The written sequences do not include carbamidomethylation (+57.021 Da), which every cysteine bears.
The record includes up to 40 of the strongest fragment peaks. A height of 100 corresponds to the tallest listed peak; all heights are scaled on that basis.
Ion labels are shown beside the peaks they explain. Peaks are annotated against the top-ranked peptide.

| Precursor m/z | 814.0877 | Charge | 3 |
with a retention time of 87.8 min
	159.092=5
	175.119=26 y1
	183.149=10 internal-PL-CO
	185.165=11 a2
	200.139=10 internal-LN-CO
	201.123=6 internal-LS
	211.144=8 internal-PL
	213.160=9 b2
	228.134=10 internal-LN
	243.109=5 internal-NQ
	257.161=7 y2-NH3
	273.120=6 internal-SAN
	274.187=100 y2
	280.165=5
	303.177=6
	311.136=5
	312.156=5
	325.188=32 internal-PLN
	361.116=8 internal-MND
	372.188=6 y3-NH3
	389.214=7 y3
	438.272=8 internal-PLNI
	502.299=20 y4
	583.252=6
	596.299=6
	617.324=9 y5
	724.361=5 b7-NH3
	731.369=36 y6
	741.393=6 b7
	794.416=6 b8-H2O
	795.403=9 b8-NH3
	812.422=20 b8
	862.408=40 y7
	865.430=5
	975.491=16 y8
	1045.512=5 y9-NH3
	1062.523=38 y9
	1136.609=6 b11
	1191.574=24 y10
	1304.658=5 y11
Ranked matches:
- VLSANQQAPLNIESLMNDIDVR (near certain)
Explained intensity: 92%; Bond coverage: 14 of 21; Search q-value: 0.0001; Protein: Heat shock protein hsp88 (MMYC01_200975, A0A175WGF5); Taxon: Madurella mycetomatis; Order taken from the database: V1-L2, S3-Q7, P9-N11

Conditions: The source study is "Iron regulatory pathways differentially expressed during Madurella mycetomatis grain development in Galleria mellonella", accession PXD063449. Organism(s): Madurella mycetomatis. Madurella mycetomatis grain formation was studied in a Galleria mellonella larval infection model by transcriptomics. Sample conditions: strain: MM55; material: mycelia; treatment: iron limitation; time: 7 days; medium: iron-deplete yeast nitrogen base with glucose and glutamine, pH 6.5; extract: SDS lysate, FASP tryptic digest. Protein digestion was performed with trypsin. The peptide ions were fragmented by HCD; the mass spectrometer was Q Exactive.